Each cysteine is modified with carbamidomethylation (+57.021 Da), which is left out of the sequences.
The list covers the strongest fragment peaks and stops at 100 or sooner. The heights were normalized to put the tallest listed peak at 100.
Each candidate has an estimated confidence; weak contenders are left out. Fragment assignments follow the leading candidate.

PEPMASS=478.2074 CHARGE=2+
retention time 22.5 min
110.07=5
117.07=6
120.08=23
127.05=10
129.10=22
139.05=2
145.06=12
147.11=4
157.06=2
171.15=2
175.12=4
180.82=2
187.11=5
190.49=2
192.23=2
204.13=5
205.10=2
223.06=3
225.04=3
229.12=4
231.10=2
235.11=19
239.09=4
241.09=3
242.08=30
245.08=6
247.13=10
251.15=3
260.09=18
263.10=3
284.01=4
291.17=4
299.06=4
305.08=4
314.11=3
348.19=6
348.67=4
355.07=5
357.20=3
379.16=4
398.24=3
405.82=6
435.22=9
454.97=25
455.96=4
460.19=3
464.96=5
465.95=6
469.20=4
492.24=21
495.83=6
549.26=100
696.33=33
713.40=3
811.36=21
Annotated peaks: 147.11: y1, 204.13: y2, 291.17: y3, 348.19: y4, 435.22: y5, 492.24: y6, 549.26: y7, 696.33: y8, 348.67: y8++, 811.36: y9, 145.06: b2, 260.09: b3, 129.10: y1-H2O, 187.11: y2-NH3, 127.05: b2-H2O, 242.08: b3-H2O, 117.07: a2, 469.20: parent-H2O++, 205.10: int(FG), 235.11: int(DF-CO), 263.10: int(DF), 120.08: imm F
Matches:
1) GSDFGGSGSGK - very strong, 99%
Modifications: none | Formula: C38H58N12O17 | Monoisotopic mass: 954.4043 Da | Error: -4.2 ppm | Observed mass: 954.400 Da | Order not shown by the fragments: G1-S2

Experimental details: Sampled organism(s): Homo sapiens. Fragmentation = HCD.